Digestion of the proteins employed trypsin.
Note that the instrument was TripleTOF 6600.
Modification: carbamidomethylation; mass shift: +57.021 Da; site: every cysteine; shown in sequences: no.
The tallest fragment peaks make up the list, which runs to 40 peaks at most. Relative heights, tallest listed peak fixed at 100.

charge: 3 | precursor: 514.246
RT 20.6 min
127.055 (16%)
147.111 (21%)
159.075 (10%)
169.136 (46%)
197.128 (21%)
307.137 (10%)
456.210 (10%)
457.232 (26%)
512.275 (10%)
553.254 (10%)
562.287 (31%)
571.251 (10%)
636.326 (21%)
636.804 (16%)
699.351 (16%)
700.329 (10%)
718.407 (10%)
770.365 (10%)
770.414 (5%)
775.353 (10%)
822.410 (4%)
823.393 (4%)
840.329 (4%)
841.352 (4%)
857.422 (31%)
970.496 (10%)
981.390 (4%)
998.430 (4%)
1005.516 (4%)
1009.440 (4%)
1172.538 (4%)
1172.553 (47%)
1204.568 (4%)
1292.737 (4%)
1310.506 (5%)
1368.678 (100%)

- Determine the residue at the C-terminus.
  Lysine, i.e. K.

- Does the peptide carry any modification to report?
  Nope.

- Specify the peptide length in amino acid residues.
  Number of residues: 16.

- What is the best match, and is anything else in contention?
  GDPVSDISAHGGDSVK (prob. 0.99)

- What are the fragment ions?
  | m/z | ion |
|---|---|
| 147.111 | y1 |
| 159.075 | internal SA |
| 197.128 | internal PV |
| 456.210 | b5 |
| 512.275 | internal PVSDI |
| 562.287 | y6 |
| 636.326 | y13(2+) |
| 699.351 | y7 |
| 770.365 | y8 |
| 857.422 | y9 |
| 970.496 | y10 |
| 1172.553 | y12 |
| 1368.678 | y14 |

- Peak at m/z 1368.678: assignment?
  The ion at m/z 1368.678 is y14, corresponding to the last 14 residues (PVSDISAHGGDSVK), charge 1+.